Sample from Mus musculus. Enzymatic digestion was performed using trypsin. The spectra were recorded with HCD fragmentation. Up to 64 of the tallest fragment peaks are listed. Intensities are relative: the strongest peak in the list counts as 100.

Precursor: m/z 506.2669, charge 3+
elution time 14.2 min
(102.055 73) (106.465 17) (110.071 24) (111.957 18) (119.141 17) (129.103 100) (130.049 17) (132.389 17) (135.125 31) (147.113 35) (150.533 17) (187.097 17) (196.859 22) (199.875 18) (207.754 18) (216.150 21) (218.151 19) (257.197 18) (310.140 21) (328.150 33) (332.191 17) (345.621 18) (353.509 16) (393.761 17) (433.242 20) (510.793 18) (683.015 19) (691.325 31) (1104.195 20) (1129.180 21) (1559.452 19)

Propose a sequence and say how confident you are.
KKPTELEEETNAK, 0.99

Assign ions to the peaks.
129.103 b2^2; 102.055 imm(E); 147.113 y1; 328.150 int PTE; 691.325 y6; 310.140 int PTE-H2O; 433.242 y4; 218.151 y2; 257.197 b2; 332.191 y3

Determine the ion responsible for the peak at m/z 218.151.
m/z 218.151 corresponds to y2, i.e. the last 2 residues (AK), charge 1+.

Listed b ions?
b2.

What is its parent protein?
Golgb1 protein (Golgb1, B2RWW2), residues 1455 to 1467.

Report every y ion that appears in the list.
y1, y2, y3, y4 and y6.